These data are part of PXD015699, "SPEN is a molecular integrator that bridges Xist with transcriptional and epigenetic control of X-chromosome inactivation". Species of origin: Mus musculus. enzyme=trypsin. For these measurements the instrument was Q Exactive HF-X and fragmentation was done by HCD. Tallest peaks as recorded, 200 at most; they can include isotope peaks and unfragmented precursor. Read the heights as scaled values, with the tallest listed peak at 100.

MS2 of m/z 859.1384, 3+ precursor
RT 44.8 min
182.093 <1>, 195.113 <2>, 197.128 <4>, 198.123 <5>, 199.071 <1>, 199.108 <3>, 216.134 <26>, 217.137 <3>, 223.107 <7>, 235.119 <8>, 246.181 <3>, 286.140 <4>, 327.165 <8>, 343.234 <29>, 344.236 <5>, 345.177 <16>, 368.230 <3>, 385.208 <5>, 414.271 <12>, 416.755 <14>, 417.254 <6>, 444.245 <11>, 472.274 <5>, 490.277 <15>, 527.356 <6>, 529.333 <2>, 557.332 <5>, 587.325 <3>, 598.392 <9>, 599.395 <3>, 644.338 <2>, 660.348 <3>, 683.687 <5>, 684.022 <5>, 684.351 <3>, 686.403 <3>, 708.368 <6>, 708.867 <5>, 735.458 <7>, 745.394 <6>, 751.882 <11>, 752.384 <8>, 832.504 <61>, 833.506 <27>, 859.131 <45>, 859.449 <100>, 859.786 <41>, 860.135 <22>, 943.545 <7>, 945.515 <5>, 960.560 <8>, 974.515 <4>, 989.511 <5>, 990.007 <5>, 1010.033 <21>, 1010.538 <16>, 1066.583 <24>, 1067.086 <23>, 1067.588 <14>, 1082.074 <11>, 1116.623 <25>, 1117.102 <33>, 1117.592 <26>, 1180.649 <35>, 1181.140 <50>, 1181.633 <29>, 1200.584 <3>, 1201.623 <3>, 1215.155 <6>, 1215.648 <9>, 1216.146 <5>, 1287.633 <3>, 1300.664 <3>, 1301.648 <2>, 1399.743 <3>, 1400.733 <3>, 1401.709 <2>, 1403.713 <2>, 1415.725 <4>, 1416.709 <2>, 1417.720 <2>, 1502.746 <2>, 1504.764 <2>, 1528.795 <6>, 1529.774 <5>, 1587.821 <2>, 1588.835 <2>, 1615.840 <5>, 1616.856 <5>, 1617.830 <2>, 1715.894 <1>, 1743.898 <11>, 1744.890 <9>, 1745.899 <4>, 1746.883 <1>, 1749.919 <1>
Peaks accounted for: 246.181 (y2); 343.234 (y3); 414.271 (y4); 527.356 (y5); 598.392 (y6); 735.458 (y7); 368.230 (y7^2); 832.504 (y8); 416.755 (y8^2); 960.560 (y9); 1010.033 (y18^2); 1066.583 (y19^2); 1180.649 (y21^2); 216.134 (b2); 345.177 (b3); 444.245 (b4); 557.332 (b5); 1415.725 (b12); 708.368 (b12^2); 1502.746 (b13); 751.882 (b13^2); 1615.840 (b14); 1743.898 (b15); 989.511 (b17^2); 1215.155 (b22^2); 943.545 (y9-NH3); 472.274 (y9-NH3^2); 198.123 (b2-H2O); 199.108 (b2-NH3); 327.165 (b3-H2O); 529.333 (a5); 197.128 (internal PV); 235.119 (internal PH); 490.277 (internal PHALA); 217.137 (b2 M+1); 344.236 (y3 M+1); 417.254 (y8^2 M+1); 599.395 (y6 M+1); 708.867 (b12^2 M+1); 752.384 (b13^2 M+1); 833.506 (y8 M+1); 990.007 (b17^2 M+1); 1010.538 (y18^2 M+1); 1067.086 (y19^2 M+1); 1067.588 (y19^2 M+2); 1215.648 (b22^2 M+1); 1216.146 (b22^2 M+2); 1616.856 (b14 M+1); 1744.890 (b15 M+1); 1745.899 (b15 M+2)
Candidate: SKEVINRPFTNESLQPHALAPVK (firm)
Modified residues: none | Monoisotopic mass: 2574.3918 Da | Share of listed intensity explained: 53% | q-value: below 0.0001 | Protein: Kinesin-like protein KIF22 (Kif22, Q3V300) | Residues: 360-382 | Species: Mus musculus | Precursor neutral mass: 2574.393 Da